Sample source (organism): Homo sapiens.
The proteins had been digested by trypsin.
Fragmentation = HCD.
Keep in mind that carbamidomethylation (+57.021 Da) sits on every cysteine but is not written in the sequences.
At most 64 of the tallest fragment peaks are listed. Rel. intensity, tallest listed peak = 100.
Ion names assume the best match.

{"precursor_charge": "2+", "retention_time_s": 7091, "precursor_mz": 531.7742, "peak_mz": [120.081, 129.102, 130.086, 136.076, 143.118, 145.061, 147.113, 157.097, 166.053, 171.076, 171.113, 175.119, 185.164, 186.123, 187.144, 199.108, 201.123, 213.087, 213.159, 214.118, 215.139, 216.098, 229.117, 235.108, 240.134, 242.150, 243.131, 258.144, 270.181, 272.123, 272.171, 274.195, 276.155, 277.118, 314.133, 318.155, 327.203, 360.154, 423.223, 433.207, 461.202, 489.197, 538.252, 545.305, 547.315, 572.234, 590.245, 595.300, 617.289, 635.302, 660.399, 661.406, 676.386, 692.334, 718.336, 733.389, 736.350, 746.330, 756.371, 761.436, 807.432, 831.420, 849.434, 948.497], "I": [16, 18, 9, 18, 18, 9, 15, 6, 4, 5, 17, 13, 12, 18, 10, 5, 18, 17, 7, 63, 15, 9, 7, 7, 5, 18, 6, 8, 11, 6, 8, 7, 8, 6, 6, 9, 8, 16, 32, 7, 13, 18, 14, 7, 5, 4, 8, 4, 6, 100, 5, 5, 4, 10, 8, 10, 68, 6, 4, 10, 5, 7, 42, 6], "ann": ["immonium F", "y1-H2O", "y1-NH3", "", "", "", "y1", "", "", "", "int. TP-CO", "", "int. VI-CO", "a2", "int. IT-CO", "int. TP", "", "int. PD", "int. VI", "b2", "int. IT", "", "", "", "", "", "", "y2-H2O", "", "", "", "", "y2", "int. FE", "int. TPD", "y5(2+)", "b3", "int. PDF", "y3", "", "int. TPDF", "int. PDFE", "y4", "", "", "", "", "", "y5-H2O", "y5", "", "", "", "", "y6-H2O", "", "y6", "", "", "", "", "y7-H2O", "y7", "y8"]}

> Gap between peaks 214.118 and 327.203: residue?
Difference 113.085, in line with leucine or isoleucine (L/I) (residue mass 113.084).

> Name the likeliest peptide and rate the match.
[Carbamyl]-AVITPDFEK
Probability: 0.99

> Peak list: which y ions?
y1, y2, y3, y4, y5, y6, y7 and y8.

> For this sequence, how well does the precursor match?
Against the calculated m/z of 531.7769, the error is -5.2 ppm.

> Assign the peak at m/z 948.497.
That's y8 at m/z 948.497, in other words the last 8 residues (VITPDFEK), charge 1+.